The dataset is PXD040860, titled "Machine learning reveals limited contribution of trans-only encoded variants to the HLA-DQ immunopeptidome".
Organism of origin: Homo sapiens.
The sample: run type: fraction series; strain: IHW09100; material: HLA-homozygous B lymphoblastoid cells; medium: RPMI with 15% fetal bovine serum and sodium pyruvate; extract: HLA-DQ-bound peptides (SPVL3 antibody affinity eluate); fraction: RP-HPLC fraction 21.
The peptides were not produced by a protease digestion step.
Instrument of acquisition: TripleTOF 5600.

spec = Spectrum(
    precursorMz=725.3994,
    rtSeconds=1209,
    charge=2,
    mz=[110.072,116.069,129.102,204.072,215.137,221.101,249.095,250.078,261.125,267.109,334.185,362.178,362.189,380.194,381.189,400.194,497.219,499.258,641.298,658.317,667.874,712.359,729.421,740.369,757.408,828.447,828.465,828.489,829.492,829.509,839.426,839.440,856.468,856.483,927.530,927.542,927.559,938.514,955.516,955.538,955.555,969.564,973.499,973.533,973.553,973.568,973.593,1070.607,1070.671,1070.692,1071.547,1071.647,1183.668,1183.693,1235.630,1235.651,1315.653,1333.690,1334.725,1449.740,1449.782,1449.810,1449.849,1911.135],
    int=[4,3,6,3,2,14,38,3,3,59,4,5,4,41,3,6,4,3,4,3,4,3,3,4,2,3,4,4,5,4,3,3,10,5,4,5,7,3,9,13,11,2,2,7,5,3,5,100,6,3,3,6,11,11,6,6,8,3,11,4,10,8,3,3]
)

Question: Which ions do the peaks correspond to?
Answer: 116.069 y1 | 215.137 y2 | 829.492 y7 | 973.553 y9 | 1070.607 y10 | 1183.693 y11 | 267.109 b2 | 380.194 b3 | 1235.651 b11 | 1334.725 b12 | 667.874 b12^2 | 955.538 y9-18 | 249.095 b2-18 | 362.178 b3-18 | 1449.782 precursor | 261.125 PY internal | 110.072 immonium H

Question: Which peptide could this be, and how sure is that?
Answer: EHIPGSPYRVVVP
Confidence in the match: almost certain, 99%

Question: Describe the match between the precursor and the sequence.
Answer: Taking 725.3961 as the calculated m/z, the error equals +4.6 ppm.

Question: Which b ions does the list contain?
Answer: b2, b3, b11 and b12.